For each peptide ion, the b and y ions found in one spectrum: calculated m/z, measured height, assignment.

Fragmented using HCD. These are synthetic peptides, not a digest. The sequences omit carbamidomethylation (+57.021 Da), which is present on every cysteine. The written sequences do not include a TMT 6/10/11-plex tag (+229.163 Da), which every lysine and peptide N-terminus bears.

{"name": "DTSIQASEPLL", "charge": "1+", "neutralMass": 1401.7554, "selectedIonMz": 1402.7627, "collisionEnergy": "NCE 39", "ms2": [[245.186,40,"y2"],[342.239,50,"y3"],[345.197,380,"b1"],[446.245,340,"b2"],[533.277,999,"b3"],[646.361,549,"b4"],[774.419,859,"b5"],[845.457,340,"b6"],[932.489,220,"b7"],[1061.531,80,"b8"],[1158.584,20,"b9"]]}

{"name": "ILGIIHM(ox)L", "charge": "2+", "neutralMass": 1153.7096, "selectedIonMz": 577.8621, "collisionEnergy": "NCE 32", "ms2": [[132.102,10,"y1"],[279.137,220,"y2"],[343.254,70,"b1"],[416.196,260,"y3"],[438.797,889,"b6++"],[456.338,50,"b2"],[512.315,380,"b7++"],[513.360,100,"b3"],[529.280,30,"y4"],[626.444,490,"b4"],[739.528,999,"b5"],[876.587,130,"b6"]]}

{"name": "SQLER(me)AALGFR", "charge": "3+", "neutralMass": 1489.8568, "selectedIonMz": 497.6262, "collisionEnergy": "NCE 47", "ms2": [[175.119,919,"y1"],[317.202,360,"b1"],[322.187,70,"y2"],[379.209,290,"y3"],[402.746,70,"y7++"],[429.256,80,"b5++"],[445.261,999,"b2"],[464.774,110,"b6++"],[467.267,30,"y8++"],[492.293,250,"y4"],[500.293,240,"b7++"],[556.835,70,"b8++"],[558.345,350,"b3"],[563.330,290,"y5"],[585.346,90,"b9++"],[634.367,450,"y6"],[658.880,60,"b10++"],[687.387,230,"b4"],[928.541,60,"b6"]]}

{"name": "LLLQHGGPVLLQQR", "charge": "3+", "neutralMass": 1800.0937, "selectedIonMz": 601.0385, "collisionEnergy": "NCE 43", "ms2": [[175.119,190,"y1"],[303.178,60,"y2"],[343.254,529,"b1"],[417.774,90,"b5++"],[431.236,90,"y3"],[446.284,130,"b6++"],[456.338,999,"b2"],[474.795,160,"b7++"],[523.321,30,"b8++"],[544.320,150,"y4"],[552.817,20,"y10++"],[569.422,749,"b3"],[572.856,60,"b9++"],[629.398,10,"b10++"],[657.404,200,"y5"],[697.481,559,"b4"],[756.473,70,"y6"],[834.540,10,"b5"],[853.525,180,"y7"],[891.561,10,"b6"],[910.547,180,"y8"],[948.583,20,"b7"],[967.568,380,"y9"],[1104.627,50,"y10"]]}

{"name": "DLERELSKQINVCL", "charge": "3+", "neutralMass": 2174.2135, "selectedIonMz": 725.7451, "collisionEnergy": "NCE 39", "ms2": [[132.102,150,"y1"],[292.133,899,"y2"],[345.197,999,"b1"],[372.216,240,"b4++"],[391.201,60,"y3"],[436.737,110,"b5++"],[458.281,360,"b2"],[536.795,40,"b7++"],[552.326,40,"y7++"],[587.324,390,"b3"],[652.384,60,"y9++"],[715.424,190,"b8++"],[743.425,150,"b4"],[779.454,270,"b9++"],[794.956,40,"y11++"],[835.996,100,"b10++"],[859.477,40,"y12++"],[872.468,50,"b5"],[893.017,280,"b11++"],[916.019,60,"y13++"],[942.551,40,"b12++"],[1072.584,80,"b7"]]}

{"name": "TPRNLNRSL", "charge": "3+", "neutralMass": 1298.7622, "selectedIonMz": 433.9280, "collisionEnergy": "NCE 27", "ms2": [[132.102,320,"y1"],[219.134,310,"y2"],[292.690,999,"b3++"],[331.218,899,"b1"],[349.711,420,"b4++"],[375.235,260,"y3"],[406.253,180,"b5++"],[463.274,490,"b6++"],[485.283,400,"y8++"],[489.278,899,"y4"],[602.362,390,"y5"],[716.405,480,"y6"]]}

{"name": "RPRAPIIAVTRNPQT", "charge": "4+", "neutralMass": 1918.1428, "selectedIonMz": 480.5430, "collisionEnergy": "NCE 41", "ms2": [[120.066,180,"y1"],[269.843,240,"b5+++"],[307.538,200,"b6+++"],[320.216,80,"b3++"],[345.177,50,"y3"],[345.233,110,"b7+++"],[355.735,80,"b4++"],[368.912,170,"b8+++"],[404.261,170,"b5++"],[460.803,999,"b6++"],[487.651,340,"b11+++"],[517.345,549,"b7++"],[525.665,280,"b12+++"],[552.864,440,"b8++"],[558.016,260,"b13+++"],[615.321,90,"y5"],[652.922,80,"b10++"],[716.369,280,"y6"],[815.437,140,"y7"],[886.474,70,"y8"]]}

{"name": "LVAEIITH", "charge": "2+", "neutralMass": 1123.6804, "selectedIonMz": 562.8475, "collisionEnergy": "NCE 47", "ms2": [[156.077,999,"y1"],[257.124,200,"y2"],[343.254,430,"b1"],[442.323,390,"b2"],[513.360,470,"b3"],[642.402,989,"b4"],[755.486,120,"b5"]]}